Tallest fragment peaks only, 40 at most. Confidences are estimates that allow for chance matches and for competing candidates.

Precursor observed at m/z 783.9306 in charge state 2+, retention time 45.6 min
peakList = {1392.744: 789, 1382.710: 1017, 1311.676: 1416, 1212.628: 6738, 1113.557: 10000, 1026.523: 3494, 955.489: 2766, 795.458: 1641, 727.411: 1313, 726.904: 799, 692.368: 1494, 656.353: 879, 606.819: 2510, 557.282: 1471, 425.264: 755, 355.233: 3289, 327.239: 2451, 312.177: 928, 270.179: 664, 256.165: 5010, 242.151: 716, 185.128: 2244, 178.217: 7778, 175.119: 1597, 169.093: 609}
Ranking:
* LAAVVSAC[Carbamidomethyl]K[GG]QLHR [99%]
Modified residues: carbamidomethylation on C8 and a diglycine remnant of ubiquitin on K9
Molecular formula: C66H115N23O19S
Explained intensity: 79%
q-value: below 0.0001
Species: Homo sapiens
Precursor neutral mass: 1565.847 Da
Order not fixed by the main ion series: L1-A2, K9-Q10
What each peak is:
m/z 175.119: y1
m/z 312.177: y2
m/z 425.264: y3
m/z 795.458: y5
m/z 955.489: y6
m/z 1026.523: y7
m/z 1113.557: y8
m/z 557.282: y8²⁺
m/z 1212.628: y9
m/z 606.819: y9²⁺
m/z 1311.676: y10
m/z 656.353: y10²⁺
m/z 185.128: b2
m/z 256.165: b3
m/z 355.233: b4
m/z 1392.744: b12
m/z 327.239: a4
m/z 242.151: internal QL
m/z 270.179: internal AVV

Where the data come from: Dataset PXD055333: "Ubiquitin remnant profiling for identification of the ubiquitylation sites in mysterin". Organism(s): Homo sapiens. Recorded for this sample: strain: HEK293T; material: cells; genotype: mysterin RING finger mutant (H4014N) overexpression; extract: K-ε-GG ubiquitin remnant peptide enrichment. Cleavage enzyme: trypsin. Tandem mass spectra were obtained on Orbitrap Fusion Lumos by means of HCD fragmentation.